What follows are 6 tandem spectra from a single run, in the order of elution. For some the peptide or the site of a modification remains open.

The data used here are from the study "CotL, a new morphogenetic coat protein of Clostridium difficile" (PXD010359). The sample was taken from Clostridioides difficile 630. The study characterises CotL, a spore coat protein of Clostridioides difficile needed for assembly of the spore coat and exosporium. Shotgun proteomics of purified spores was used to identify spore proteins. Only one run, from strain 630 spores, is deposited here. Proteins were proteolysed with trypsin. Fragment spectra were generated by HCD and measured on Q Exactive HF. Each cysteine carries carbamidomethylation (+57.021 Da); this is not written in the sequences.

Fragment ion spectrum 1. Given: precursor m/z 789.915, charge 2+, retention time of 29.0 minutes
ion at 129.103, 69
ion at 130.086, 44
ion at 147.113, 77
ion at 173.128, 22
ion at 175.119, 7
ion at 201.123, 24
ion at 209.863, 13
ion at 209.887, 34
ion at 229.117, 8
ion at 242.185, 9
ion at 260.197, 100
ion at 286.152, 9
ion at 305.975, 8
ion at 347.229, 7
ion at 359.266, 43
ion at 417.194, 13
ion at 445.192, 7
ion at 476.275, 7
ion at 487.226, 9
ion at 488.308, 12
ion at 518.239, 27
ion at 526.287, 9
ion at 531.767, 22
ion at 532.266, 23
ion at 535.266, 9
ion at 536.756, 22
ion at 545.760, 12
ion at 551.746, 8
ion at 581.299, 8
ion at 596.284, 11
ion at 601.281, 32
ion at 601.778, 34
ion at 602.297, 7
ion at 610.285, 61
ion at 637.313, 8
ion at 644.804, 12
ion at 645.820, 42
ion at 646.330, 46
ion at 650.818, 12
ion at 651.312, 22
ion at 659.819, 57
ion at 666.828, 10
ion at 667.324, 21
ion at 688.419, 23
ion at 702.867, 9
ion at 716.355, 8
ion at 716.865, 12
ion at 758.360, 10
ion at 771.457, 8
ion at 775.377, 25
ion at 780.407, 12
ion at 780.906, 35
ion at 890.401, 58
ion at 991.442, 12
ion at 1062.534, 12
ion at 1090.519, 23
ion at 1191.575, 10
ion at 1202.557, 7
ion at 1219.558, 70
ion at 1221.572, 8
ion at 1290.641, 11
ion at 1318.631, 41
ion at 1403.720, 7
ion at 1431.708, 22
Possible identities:
* REMTKEDTVEVLK as its M+1 isotope (confident)
Intensity explained: 78% | Bonds covered: 11 of 12 | Residues whose order the peaks leave open: R1-E2
Ion assignments:
| m/z | ion |
|---|---|
| 147.113 | y1+ |
| 260.197 | y2+ |
| 359.266 | y3+ |
| 488.308 | y4+ |
| 688.419 | y6+ |
| 286.152 | b2+ |
| 417.194 | b3+ |
| 518.239 | b4+ |
| 646.330 | b5+ |
| 775.377 | b6+ |
| 890.401 | b7+ |
| 991.442 | b8+ |
| 1090.519 | b9+ |
| 545.760 | b9++ |
| 1219.558 | b10+ |
| 610.285 | b10++ |
| 1318.631 | b11+ |
| 659.819 | b11++ |
| 1431.708 | b12+ |
| 716.355 | b12++ |
| 129.103 | y1-H2O+ |
| 130.086 | y1-NH3+ |
| 242.185 | y2-H2O+ |
| 1403.720 | y12-H2O+ |
| 758.360 | b6-NH3+ |
| 487.226 | b8-H2O++ |
| 536.756 | b9-H2O++ |
| 1202.557 | b10-NH3+ |
| 601.281 | b10-H2O++ |
| 601.778 | b10-NH3++ |
| 650.818 | b11-H2O++ |
| 651.312 | b11-NH3++ |
| 1290.641 | a11+ |
| 780.407 | parent-H2O++ |
| 780.906 | parent-NH3++ |
| 173.128 | internal-TV-CO |
| 201.123 | internal-TV |
| 229.117 | internal-VE |
| 445.192 | internal-EDTV |

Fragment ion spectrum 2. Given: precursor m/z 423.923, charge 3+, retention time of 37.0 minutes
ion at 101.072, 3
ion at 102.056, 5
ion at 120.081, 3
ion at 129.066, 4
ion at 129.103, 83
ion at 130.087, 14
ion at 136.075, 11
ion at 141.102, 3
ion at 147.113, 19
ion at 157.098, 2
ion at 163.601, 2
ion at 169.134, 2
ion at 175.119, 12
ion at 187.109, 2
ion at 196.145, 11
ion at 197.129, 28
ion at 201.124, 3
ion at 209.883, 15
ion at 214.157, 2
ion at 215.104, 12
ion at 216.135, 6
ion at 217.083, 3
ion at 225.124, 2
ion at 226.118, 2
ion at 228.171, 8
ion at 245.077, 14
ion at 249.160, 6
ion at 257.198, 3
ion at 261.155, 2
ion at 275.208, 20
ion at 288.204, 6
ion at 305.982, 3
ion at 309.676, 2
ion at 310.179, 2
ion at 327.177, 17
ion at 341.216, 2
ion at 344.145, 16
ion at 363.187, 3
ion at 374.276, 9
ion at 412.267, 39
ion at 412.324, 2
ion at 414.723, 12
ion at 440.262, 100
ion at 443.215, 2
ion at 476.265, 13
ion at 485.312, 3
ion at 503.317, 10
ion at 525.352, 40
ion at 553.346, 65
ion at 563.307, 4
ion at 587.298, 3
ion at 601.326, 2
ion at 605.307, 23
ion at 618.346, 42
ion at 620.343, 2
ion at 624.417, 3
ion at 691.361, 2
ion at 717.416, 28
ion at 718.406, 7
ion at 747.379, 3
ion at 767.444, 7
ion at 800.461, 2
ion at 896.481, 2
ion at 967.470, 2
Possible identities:
* (+26)-RGSLIVDEVKK (likely)
Ion assignments:
| m/z | ion |
|---|---|
| 147.113 | y1+ |
| 275.208 | y2+ |
| 374.276 | y3+ |
| 503.317 | y4+ |
| 618.346 | y5+ |
| 309.676 | y5++ |
| 717.416 | y6+ |
| 327.177 | b3+ |
| 440.262 | b4+ |
| 553.346 | b5+ |
| 767.444 | b7+ |
| 896.481 | b8+ |
| 129.103 | y1-H2O+ |
| 130.087 | y1-NH3+ |
| 257.198 | y2-H2O+ |
| 485.312 | y4-H2O+ |
| 601.326 | y5-NH3+ |
| 412.267 | a4+ |
| 525.352 | a5+ |
| 187.109 | internal-VD-CO |
| 201.124 | internal-SL |
| 215.104 | internal-VD |
| 217.083 | internal-DE-CO |
| 228.171 | internal-VK |
| 245.077 | internal-DE |
| 344.145 | internal-VDE |
| 443.215 | internal-VDEV |
| 102.056 | imm(E) |

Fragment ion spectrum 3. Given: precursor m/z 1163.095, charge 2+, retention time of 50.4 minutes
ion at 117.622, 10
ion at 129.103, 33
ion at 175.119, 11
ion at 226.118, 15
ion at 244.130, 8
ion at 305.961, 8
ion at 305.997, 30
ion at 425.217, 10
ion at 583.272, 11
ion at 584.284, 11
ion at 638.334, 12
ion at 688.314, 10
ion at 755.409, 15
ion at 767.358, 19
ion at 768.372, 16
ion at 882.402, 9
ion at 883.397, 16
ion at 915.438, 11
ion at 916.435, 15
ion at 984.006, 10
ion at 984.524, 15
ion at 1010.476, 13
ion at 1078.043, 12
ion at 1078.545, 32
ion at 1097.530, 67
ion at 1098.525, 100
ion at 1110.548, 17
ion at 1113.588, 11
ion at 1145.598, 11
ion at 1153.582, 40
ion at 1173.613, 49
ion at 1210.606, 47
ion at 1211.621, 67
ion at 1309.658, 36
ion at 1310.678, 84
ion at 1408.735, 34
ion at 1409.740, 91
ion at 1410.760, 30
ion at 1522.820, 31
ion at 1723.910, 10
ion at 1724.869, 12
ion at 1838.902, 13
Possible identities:
* ELDKDSNIVVISKDENVYSR as its M+2 isotope (likely)
* ELDKDSN(deam)IVVISKDENVYSR as its M+1 isotope (unlikely)
The extra dalton could be deamidation or an isotope peak.
Ion assignments, taking the likeliest candidate:
| m/z | ion |
|---|---|
| 175.119 | y1+ |
| 425.217 | y3+ |
| 638.334 | y5+ |
| 767.358 | y6+ |
| 882.402 | y7+ |
| 1010.476 | y8+ |
| 1097.530 | y9+ |
| 1210.606 | y10+ |
| 1309.658 | y11+ |
| 1408.735 | y12+ |
| 688.314 | b6+ |
| 915.438 | b8+ |
| 1113.588 | b10+ |
| 583.272 | b5-H2O+ |
| 1153.582 | parent-NH3++ |
| 916.435 | b8+ M+1 |
| 1098.525 | y9+ M+1 |
| 1409.740 | y12+ M+1 |

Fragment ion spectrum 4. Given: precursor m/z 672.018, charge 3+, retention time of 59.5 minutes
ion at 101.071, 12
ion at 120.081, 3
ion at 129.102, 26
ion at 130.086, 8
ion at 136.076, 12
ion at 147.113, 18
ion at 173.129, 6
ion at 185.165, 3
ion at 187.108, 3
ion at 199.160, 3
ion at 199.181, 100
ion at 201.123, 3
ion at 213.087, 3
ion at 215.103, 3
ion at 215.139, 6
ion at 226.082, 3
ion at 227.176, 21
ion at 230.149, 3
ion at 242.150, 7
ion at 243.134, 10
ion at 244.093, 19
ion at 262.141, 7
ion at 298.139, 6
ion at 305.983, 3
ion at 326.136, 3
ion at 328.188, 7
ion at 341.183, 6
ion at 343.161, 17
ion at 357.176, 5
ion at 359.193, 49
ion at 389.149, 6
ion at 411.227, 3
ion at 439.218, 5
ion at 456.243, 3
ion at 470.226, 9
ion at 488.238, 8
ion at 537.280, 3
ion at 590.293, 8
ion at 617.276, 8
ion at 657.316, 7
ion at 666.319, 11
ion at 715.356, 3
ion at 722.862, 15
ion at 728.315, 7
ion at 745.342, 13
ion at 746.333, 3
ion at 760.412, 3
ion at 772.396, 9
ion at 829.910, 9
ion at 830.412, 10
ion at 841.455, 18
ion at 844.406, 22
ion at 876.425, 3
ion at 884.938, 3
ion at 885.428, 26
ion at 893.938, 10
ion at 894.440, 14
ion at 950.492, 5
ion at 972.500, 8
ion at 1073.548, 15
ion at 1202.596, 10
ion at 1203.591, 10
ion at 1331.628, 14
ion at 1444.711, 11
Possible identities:
* LIQDVLEETKVQEEPDK as its M+1 isotope (confident)
Intensity explained: 86% | Bonds covered: 16 of 16 | Residues whose order the peaks leave open: none
Ion assignments:
| m/z | ion |
|---|---|
| 147.113 | y1+ |
| 262.141 | y2+ |
| 359.193 | y3+ |
| 488.238 | y4+ |
| 617.276 | y5+ |
| 745.342 | y6+ |
| 844.406 | y7+ |
| 972.500 | y8+ |
| 1073.548 | y9+ |
| 537.280 | y9++ |
| 1202.596 | y10+ |
| 1331.628 | y11+ |
| 666.319 | y11++ |
| 1444.711 | y12+ |
| 722.862 | y12++ |
| 772.396 | y13++ |
| 829.910 | y14++ |
| 893.938 | y15++ |
| 950.492 | y16++ |
| 227.176 | b2+ |
| 129.102 | y1-H2O+ |
| 130.086 | y1-NH3+ |
| 341.183 | y3-H2O+ |
| 470.226 | y4-H2O+ |
| 728.315 | y6-NH3+ |
| 657.316 | y11-H2O++ |
| 884.938 | y15-H2O++ |
| 885.428 | y15-NH3++ |
| 199.181 | a2+ |
| 187.108 | internal-DV-CO |
| 213.087 | internal-PD |
| 215.103 | internal-DV |
| 215.139 | internal-LE-CO |
| 230.149 | internal-TK |
| 242.150 | internal-IQ |
| 243.134 | internal-LE |
| 244.093 | internal-QD |
| 328.188 | internal-DVL |
| 343.161 | internal-QDV |
| 357.176 | internal-IQD |
| 456.243 | internal-IQDV |
| 101.071 | imm(Q) |
| 830.412 | y14++ M+1 |
| 894.440 | y15++ M+1 |
| 1203.591 | y10+ M+1 |

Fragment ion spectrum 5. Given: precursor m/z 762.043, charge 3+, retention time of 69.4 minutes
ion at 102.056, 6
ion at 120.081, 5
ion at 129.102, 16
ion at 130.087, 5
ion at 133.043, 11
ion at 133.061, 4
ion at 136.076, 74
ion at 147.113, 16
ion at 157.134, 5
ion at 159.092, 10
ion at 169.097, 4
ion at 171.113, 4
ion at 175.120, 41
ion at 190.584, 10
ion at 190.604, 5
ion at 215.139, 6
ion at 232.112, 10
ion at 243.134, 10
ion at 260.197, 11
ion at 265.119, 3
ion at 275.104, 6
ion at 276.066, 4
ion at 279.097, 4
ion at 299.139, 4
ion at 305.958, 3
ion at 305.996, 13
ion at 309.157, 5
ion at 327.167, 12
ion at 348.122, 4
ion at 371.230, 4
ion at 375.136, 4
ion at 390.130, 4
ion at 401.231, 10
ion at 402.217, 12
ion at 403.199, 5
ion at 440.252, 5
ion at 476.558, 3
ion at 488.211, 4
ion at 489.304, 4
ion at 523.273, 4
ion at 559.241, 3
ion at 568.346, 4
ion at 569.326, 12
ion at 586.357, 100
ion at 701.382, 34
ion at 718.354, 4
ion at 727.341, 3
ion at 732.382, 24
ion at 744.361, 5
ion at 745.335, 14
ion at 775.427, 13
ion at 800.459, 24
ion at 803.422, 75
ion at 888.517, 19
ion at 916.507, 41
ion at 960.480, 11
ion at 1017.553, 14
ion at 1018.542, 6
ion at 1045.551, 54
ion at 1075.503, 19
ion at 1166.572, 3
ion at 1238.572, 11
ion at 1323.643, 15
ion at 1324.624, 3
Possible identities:
* IMRPAYAIEYDCVDPTQLK as its M+1 isotope (confident)
Intensity explained: 80% | Bonds covered: 14 of 18 | Residues whose order the peaks leave open: I1-R3, P4-A5, T16-Q17
Ion assignments:
| m/z | ion |
|---|---|
| 147.113 | y1+ |
| 260.197 | y2+ |
| 489.304 | y4+ |
| 586.357 | y5+ |
| 701.382 | y6+ |
| 800.459 | y7+ |
| 960.480 | y8+ |
| 1075.503 | y9+ |
| 1238.572 | y10+ |
| 401.231 | b3+ |
| 569.326 | b5+ |
| 732.382 | b6+ |
| 803.422 | b7+ |
| 402.217 | b7++ |
| 916.507 | b8+ |
| 1045.551 | b9+ |
| 523.273 | b9++ |
| 1323.643 | b11+ |
| 129.102 | y1-H2O+ |
| 130.087 | y1-NH3+ |
| 371.230 | y3-NH3+ |
| 568.346 | y5-H2O+ |
| 775.427 | a7+ |
| 888.517 | a8+ |
| 1017.553 | a9+ |
| 169.097 | internal-PA |
| 215.139 | internal-IE-CO |
| 243.134 | internal-IE |
| 276.066 | internal-DC |
| 279.097 | internal-YD |
| 309.157 | internal-PTQ-H2O |
| 327.167 | internal-PTQ |
| 375.136 | internal-DCV |
| 403.199 | internal-PAYA |
| 440.252 | internal-PTQL |
| 102.056 | imm(E) |
| 133.043 | imm(C(cam)) |
| 136.076 | imm(Y) |

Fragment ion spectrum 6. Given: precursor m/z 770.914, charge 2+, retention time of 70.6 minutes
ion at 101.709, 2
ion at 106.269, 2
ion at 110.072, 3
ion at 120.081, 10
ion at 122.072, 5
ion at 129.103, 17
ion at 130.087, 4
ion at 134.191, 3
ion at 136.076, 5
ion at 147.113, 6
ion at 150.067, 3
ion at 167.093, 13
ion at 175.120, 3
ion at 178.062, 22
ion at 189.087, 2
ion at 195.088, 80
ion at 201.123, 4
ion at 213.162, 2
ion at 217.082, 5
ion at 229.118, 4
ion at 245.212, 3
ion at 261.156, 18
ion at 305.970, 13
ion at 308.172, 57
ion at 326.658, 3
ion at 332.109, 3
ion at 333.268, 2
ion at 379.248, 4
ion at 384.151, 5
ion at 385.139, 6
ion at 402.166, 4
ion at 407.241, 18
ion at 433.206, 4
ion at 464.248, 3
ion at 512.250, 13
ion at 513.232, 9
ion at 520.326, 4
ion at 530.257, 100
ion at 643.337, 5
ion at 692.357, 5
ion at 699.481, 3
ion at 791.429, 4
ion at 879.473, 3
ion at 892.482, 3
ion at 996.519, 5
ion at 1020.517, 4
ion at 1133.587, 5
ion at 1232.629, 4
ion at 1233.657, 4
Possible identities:
* GHLVLETFIPGDNK as its M+1 isotope (confident)
Intensity explained: 75% | Bonds covered: 9 of 13 | Residues whose order the peaks leave open: G1-H2, E6-F8, G11-D12
Ion assignments:
| m/z | ion |
|---|---|
| 147.113 | y1+ |
| 261.156 | y2+ |
| 433.206 | y4+ |
| 530.257 | y5+ |
| 643.337 | y6+ |
| 1133.587 | y10+ |
| 195.088 | b2+ |
| 308.172 | b3+ |
| 407.241 | b4+ |
| 520.326 | b5+ |
| 129.103 | y1-H2O+ |
| 130.087 | y1-NH3+ |
| 512.250 | y5-H2O+ |
| 513.232 | y5-NH3+ |
| 879.473 | b8-H2O+ |
| 167.093 | a2+ |
| 379.248 | a4+ |
| 213.162 | internal-LV |
| 384.151 | internal-PGDN |
| 110.072 | imm(H) |
| 120.081 | imm(F) |